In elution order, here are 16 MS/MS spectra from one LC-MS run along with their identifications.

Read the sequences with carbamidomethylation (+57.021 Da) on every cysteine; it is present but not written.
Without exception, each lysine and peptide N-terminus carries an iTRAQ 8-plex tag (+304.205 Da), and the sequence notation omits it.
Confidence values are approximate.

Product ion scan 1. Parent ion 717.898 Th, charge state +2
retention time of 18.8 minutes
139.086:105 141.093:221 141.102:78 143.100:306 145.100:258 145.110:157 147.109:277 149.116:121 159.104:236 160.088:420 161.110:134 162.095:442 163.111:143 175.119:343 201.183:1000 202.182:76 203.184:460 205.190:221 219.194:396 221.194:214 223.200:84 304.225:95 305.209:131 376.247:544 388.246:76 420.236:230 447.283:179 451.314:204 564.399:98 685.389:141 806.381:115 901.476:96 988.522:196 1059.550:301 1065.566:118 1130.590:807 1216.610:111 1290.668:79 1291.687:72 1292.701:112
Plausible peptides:
1. AASGTQNNVLR (high, 90%)
Monoisotopic mass: 1433.7893 Da
Explained intensity: 28%
Cleavages seen: 4 of 10
Peak identities: 175.119 -> y(1), 305.209 -> whole tag, 376.247 -> b(1), 447.283 -> b(2), 901.476 -> y(8), 988.522 -> y(9), 1059.550 -> y(10), 1130.590 -> b(9)-NH3

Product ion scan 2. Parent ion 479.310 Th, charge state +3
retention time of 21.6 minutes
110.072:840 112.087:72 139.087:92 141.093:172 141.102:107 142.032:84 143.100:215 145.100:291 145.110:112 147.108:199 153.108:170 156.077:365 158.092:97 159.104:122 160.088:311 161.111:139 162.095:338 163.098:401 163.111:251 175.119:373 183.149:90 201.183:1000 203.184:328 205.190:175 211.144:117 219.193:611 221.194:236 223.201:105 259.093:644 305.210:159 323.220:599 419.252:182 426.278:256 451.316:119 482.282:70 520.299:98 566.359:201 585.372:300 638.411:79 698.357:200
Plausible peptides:
1. NKPLISR (high, 90%)
Monoisotopic mass: 1434.9132 Da
Explained intensity: 14%
Cleavages seen: 3 of 6
Peak identities: 112.087 -> Imm-R-NH3, 158.092 -> y(1)-NH3, 175.119 -> y(1), 305.210 -> whole tag, 419.252 -> b(1), 426.278 -> b(2)++, 585.372 -> y(5)

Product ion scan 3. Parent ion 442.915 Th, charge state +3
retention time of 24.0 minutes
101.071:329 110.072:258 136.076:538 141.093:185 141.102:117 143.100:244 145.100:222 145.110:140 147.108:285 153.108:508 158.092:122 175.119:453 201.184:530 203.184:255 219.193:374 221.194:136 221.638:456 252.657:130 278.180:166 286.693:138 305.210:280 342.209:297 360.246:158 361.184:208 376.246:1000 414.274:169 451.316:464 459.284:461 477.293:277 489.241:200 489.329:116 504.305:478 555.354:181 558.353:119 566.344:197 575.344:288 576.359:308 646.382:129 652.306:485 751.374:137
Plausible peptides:
1. ATVVYQGER (very high, 99%)
Monoisotopic mass: 1325.7246 Da
Explained intensity: 38%
Cleavages seen: 7 of 8
Peak identities: 101.071 -> Imm-Q, 136.076 -> Imm-Y, 158.092 -> y(1)-NH3, 175.119 -> y(1), 361.184 -> y(3), 376.246 -> b(1), 459.284 -> b(2)-H2O, 477.293 -> b(2), 489.241 -> y(4), 558.353 -> b(3)-H2O, 652.306 -> y(5), 751.374 -> y(6)

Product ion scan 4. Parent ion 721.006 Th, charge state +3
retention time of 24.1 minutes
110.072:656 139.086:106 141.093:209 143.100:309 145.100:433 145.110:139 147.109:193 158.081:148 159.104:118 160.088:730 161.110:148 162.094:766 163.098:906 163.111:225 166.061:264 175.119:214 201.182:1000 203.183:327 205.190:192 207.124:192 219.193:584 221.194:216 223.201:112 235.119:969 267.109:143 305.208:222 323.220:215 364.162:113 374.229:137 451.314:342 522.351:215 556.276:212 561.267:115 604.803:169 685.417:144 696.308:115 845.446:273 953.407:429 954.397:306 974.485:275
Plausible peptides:
1. CCAAADPHECYAK (very high, 99%)
Monoisotopic mass: 2160.0012 Da
Explained intensity: 23%
Cleavages seen: 8 of 12
Peak identities: 110.072 -> Imm-H, 364.162 -> internal-PHE, 451.314 -> y(1), 522.351 -> y(2), 556.276 -> y(6)++, 604.803 -> y(7)++, 685.417 -> y(3), 696.308 -> b(3), 845.446 -> y(4), 953.407 -> b(6), 974.485 -> y(5)

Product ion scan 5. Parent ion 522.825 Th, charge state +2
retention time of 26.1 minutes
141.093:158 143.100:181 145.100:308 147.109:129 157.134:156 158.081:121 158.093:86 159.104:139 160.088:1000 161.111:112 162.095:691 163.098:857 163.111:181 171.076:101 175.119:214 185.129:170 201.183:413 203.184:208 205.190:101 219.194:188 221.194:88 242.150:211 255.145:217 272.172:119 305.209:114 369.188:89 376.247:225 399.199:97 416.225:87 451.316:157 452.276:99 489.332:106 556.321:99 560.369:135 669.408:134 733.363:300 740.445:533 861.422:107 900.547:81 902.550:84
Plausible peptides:
1. ALAVNPR (very high, 98%)
Monoisotopic mass: 1043.6394 Da
Explained intensity: 17%
Cleavages seen: 5 of 6
Peak identities: 158.093 -> y(1)-NH3, 175.119 -> y(1), 255.145 -> y(2)-NH3, 272.172 -> y(2), 369.188 -> y(3)-NH3, 376.247 -> b(1), 489.332 -> b(2), 556.321 -> y(5), 560.369 -> b(3), 669.408 -> y(6)

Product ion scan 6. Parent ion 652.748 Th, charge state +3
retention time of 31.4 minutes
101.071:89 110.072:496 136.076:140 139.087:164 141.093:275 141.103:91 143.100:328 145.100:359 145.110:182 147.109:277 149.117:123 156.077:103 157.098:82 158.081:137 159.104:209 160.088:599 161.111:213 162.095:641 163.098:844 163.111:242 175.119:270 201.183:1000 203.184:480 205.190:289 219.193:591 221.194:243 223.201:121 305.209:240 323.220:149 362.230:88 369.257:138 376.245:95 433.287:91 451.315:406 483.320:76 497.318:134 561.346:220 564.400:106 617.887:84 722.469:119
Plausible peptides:
1. KQQQLSALK (high, 90%)
Monoisotopic mass: 1955.2296 Da
Explained intensity: 15%
Cleavages seen: 7 of 8
Peak identities: 101.071 -> Imm-Q, 305.209 -> whole tag, 369.257 -> b(1)++, 433.287 -> b(2)++, 451.315 -> y(1), 497.318 -> b(3)++, 561.346 -> b(4)++, 564.400 -> y(2), 617.887 -> b(5)++, 722.469 -> y(4)

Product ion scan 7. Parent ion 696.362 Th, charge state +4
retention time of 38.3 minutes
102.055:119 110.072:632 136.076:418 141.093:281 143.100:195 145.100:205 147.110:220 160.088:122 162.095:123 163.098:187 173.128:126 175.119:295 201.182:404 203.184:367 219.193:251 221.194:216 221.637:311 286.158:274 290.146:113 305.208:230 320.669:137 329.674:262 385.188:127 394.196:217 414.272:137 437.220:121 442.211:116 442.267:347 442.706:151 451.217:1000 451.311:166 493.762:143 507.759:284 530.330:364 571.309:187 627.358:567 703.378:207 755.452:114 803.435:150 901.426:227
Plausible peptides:
1. HESENLYSIACDKPQQVR (very high, 99%)
Monoisotopic mass: 2781.4329 Da
Explained intensity: 65%
Cleavages seen: 11 of 17
Peak identities: 102.055 -> Imm-E, 110.072 -> Imm-H, 136.076 -> Imm-Y, 175.119 -> y(1), 221.637 -> b(1)++, 286.158 -> b(2)++, 320.669 -> b(3)-H2O++, 329.674 -> b(3)++, 385.188 -> b(4)-H2O++, 394.196 -> b(4)++, 414.272 -> a(1), 442.211 -> b(5)-H2O++, 442.267 -> b(1), 442.706 -> b(5)-NH3++, 451.217 -> b(5)++, 507.759 -> b(6)++, 530.330 -> y(6)++, 571.309 -> b(2), 627.358 -> y(5), 703.378 -> y(9)++, 803.435 -> y(11)++, 901.426 -> b(5)

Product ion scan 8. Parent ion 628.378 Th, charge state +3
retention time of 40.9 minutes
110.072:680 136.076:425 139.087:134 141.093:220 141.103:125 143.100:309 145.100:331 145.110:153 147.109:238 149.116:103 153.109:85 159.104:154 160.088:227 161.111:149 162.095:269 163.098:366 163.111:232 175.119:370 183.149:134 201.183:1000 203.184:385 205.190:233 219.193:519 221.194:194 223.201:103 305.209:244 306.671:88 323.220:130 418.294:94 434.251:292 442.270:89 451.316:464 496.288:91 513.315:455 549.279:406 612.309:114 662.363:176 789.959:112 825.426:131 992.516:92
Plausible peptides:
1. EDLYLKPIQR (very high, 99%)
Monoisotopic mass: 1882.1138 Da
Explained intensity: 26%
Cleavages seen: 6 of 9
Peak identities: 136.076 -> Imm-Y, 175.119 -> y(1), 305.209 -> whole tag, 434.251 -> b(1), 496.288 -> y(4)-NH3, 513.315 -> y(4), 549.279 -> b(2), 662.363 -> b(3), 825.426 -> b(4)

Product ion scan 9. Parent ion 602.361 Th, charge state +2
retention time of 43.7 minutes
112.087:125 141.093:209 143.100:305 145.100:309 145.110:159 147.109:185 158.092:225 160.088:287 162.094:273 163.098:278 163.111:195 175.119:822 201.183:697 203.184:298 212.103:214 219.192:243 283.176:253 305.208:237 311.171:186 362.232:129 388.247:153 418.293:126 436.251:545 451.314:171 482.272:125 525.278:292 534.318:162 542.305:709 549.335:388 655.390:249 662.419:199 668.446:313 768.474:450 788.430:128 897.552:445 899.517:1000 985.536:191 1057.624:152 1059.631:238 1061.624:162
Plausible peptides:
1. MLLPGGVGR (very high, 98%)
Monoisotopic mass: 1202.7112 Da
Explained intensity: 37%
Cleavages seen: 4 of 8
Peak identities: 112.087 -> Imm-R-NH3, 158.092 -> y(1)-NH3, 175.119 -> y(1), 212.103 -> internal-PGG, 311.171 -> internal-PGGV, 436.251 -> b(1), 525.278 -> y(6)-NH3, 542.305 -> y(6), 549.335 -> b(2), 655.390 -> y(7), 662.419 -> b(3), 768.474 -> y(8)

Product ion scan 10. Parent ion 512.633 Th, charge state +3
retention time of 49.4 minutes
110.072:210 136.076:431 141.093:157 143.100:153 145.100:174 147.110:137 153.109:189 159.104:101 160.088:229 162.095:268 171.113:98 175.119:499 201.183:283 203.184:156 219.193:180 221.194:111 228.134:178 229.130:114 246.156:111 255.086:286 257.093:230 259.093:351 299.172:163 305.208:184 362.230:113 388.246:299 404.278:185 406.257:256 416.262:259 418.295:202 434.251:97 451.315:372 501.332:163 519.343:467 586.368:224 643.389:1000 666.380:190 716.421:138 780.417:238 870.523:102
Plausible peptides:
1. TLM(ox)NLGGLAVAR (very high, 99%)
Monoisotopic mass: 1534.8808 Da
Explained intensity: 44%
Cleavages seen: 9 of 11
Peak identities: 175.119 -> y(1), 228.134 -> internal-LGG, 229.130 -> y(2)-NH3, 246.156 -> y(2), 299.172 -> internal-GGLA, 406.257 -> b(1), 416.262 -> y(4), 501.332 -> b(2)-H2O, 519.343 -> b(2), 586.368 -> y(6), 643.389 -> y(7), 666.380 -> b(3), 716.421 -> b(4)-CH4SO, 780.417 -> b(4), 870.523 -> y(9)

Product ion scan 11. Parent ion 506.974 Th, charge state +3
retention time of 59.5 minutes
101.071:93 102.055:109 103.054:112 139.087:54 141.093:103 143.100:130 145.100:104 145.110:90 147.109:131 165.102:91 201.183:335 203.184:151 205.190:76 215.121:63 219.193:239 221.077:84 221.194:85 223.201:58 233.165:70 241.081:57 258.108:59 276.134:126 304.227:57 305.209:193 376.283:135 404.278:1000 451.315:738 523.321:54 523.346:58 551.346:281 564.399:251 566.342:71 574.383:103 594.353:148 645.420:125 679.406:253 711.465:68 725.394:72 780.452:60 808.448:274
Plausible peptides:
1. VFQEFIK (very high, 99%)
Monoisotopic mass: 1517.9067 Da
Explained intensity: 58%
Cleavages seen: 6 of 6
Peak identities: 101.071 -> Imm-Q, 102.055 -> Imm-E, 258.108 -> internal-QE, 276.134 -> internal-FQ, 305.209 -> whole tag, 376.283 -> a(1), 404.278 -> b(1), 451.315 -> y(1), 523.346 -> a(2), 551.346 -> b(2), 564.399 -> y(2), 679.406 -> b(3), 711.465 -> y(3), 780.452 -> a(4), 808.448 -> b(4)

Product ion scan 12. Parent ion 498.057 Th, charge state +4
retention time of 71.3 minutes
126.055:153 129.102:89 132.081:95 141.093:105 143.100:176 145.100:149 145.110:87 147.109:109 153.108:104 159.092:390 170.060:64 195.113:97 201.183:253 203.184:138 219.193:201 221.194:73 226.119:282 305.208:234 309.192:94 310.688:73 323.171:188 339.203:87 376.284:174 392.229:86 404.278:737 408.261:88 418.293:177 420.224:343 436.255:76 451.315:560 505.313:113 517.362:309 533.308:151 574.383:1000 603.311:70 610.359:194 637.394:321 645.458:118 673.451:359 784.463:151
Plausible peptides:
1. VLGVPPPQIFWK (very high, 99%)
Monoisotopic mass: 1988.2073 Da
Explained intensity: 71%
Cleavages seen: 8 of 11
Peak identities: 159.092 -> Imm-W, 195.113 -> internal-PP, 226.119 -> internal-PQ, 305.208 -> whole tag, 310.688 -> y(2)-NH3++, 323.171 -> internal-PPQ, 339.203 -> internal-PQI, 376.284 -> a(1), 404.278 -> b(1), 420.224 -> internal-PPPQ, 436.255 -> internal-PPQI, 451.315 -> y(1), 517.362 -> b(2), 533.308 -> internal-PPPQI, 574.383 -> b(3), 610.359 -> y(7)++, 637.394 -> y(2), 645.458 -> a(4), 673.451 -> b(4), 784.463 -> y(3)

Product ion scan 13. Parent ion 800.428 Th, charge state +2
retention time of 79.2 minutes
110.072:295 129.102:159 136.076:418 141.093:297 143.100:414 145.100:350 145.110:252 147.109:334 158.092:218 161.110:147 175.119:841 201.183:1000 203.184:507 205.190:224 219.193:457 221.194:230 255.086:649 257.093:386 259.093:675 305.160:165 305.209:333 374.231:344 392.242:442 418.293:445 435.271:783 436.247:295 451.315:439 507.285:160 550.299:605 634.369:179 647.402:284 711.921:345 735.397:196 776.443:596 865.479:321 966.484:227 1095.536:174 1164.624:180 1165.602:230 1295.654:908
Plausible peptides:
1. SIESTLDDLFR (very high, 99%)
Monoisotopic mass: 1598.8459 Da
Explained intensity: 25%
Cleavages seen: 6 of 10
Peak identities: 158.092 -> y(1)-NH3, 175.119 -> y(1), 305.160 -> y(2)-NH3, 392.242 -> b(1), 435.271 -> y(3), 550.299 -> y(4), 634.369 -> b(3), 966.484 -> y(8), 1095.536 -> y(9), 1165.602 -> b(8)

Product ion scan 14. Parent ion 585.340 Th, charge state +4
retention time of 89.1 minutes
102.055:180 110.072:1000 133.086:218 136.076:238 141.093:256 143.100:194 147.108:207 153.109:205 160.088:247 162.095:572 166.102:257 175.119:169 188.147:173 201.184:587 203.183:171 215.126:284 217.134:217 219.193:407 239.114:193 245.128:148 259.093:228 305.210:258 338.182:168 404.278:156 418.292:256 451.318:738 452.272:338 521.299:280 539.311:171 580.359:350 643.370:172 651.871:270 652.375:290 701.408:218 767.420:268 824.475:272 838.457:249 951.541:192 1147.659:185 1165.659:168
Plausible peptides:
1. FSLDALITHVLPFEK (high, 90%)
Monoisotopic mass: 2337.3558 Da
Explained intensity: 55%
Cleavages seen: 11 of 14
Peak identities: 102.055 -> Imm-E, 110.072 -> Imm-H, 217.134 -> internal-PF-CO, 239.114 -> internal-TH, 245.128 -> internal-PF, 305.210 -> whole tag, 338.182 -> internal-THV, 451.318 -> y(1), 452.272 -> b(1), 521.299 -> b(2)-H2O, 539.311 -> b(2), 580.359 -> y(2), 651.871 -> b(9)++, 652.375 -> b(9)++ isotope, 701.408 -> b(10)++, 767.420 -> b(4), 824.475 -> y(4), 838.457 -> b(5), 951.541 -> b(6), 1147.659 -> b(8)-H2O, 1165.659 -> b(8)

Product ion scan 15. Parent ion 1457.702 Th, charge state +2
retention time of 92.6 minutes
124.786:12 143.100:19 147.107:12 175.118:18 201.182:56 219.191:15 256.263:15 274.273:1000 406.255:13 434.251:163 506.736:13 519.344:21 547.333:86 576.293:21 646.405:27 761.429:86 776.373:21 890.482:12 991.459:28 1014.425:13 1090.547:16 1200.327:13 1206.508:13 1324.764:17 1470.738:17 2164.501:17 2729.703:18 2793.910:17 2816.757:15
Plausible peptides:
1. ELVDEEADEAYELLSQAESWQR (high, 90%)
Monoisotopic mass: 2913.3823 Da
Explained intensity: 29%
Cleavages seen: 10 of 21
Peak identities: 175.118 -> y(1), 406.255 -> a(1), 434.251 -> b(1), 519.344 -> a(2), 547.333 -> b(2), 576.293 -> y(4), 646.405 -> b(3), 761.429 -> b(4), 776.373 -> y(6), 890.482 -> b(5), 991.459 -> y(8), 1090.547 -> b(7)

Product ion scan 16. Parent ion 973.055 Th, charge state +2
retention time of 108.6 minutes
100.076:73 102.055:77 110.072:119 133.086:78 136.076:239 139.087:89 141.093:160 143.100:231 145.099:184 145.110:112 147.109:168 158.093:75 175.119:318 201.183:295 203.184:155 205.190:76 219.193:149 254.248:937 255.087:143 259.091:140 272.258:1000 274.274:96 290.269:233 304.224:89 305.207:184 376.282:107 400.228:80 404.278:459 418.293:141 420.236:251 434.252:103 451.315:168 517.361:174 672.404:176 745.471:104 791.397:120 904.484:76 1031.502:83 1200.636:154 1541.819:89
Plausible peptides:
1. VLIDWINDVLVGER (high, 90%)
Monoisotopic mass: 1944.0987 Da
Explained intensity: 22%
Cleavages seen: 5 of 13
Peak identities: 102.055 -> Imm-E, 158.093 -> y(1)-NH3, 175.119 -> y(1), 376.282 -> a(1), 404.278 -> b(1), 517.361 -> b(2), 672.404 -> y(6), 745.471 -> b(4), 1200.636 -> y(10), 1541.819 -> y(13)

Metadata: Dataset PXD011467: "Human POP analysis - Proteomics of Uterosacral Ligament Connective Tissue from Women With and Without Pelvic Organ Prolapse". Sample origin: Homo sapiens. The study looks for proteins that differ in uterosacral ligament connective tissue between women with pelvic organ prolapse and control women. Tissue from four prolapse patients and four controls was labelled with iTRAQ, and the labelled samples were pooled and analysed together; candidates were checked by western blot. Experimental condition: material: uterosacral ligament connective tissue. Protease used: trypsin. Mass spectrometer: Q Exactive.